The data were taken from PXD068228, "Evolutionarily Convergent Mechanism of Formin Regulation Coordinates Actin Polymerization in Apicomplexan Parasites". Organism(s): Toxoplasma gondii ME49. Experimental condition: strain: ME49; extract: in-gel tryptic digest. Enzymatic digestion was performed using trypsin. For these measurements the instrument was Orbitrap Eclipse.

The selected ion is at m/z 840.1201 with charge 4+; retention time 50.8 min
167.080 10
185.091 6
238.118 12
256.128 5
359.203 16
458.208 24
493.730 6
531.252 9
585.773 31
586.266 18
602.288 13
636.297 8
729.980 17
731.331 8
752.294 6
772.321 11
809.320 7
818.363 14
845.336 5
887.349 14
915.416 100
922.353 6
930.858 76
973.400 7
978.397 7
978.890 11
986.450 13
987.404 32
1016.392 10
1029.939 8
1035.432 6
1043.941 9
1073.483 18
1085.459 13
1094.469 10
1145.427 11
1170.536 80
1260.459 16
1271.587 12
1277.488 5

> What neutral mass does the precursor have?
3356.451 Da, which is the difference m/z − 1.00728 multiplied by 4.

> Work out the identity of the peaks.
915.416 [y(9)] | 1170.536 [y(12)] | 930.858 [b(17)^2] | 987.404 [b(18)^2] | 585.773 [y(12)^2] | 1073.483 [y(11)] | 729.980 [b(20)^3] | 1260.459 [b(11)] | 359.203 [y(3)] | 818.363 [y(8)] | 887.349 [b(8)] | 602.288 [y(6)] | 1085.459 [b(20)-H2O^2] | 986.450 [y(10)] | 1271.587 [y(13)] | 238.118 [internal-PSA-H2O] | 1145.427 [b(10)] | 772.321 [b(7)] | 978.890 [b(18)-NH3^2] | 167.080 [internal-PS-H2O] | 1094.469 [b(20)^2] | 1016.392 [b(9)] | 1043.941 [b(19)^2] | 531.252 [y(5)] | 636.297 [y(13)^2] | 731.331 [y(7)] | 809.320 [b(14)^2] | 978.397 [b(18)-H2O^2] | 185.091 [internal-PS] | 922.353 [b(17)-NH3^2] | 1035.432 [b(19)-NH3^2] | 752.294 [b(13)^2] | 493.730 [y(10)^2] | 256.128 [internal-PSA]

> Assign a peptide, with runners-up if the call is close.
DRGEQGEDEEDKDNAGDLLTPSAPSEAGDSPR (secure, 99%)

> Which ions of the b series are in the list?
b7, b8, b9, b10, b11, b13, b14, b17, b18, b19 and b20.

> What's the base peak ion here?
The peak at m/z 915.416 comes from y(9), that is, the last 9 residues (PSEAGDSPR), charge 1+.

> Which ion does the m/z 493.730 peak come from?
Peak at m/z 493.730, assigned y(10)^2: the last 10 residues (APSEAGDSPR), charge 2+.

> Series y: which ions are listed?
y3, y5, y6, y7, y8, y9, y10, y11, y12 and y13.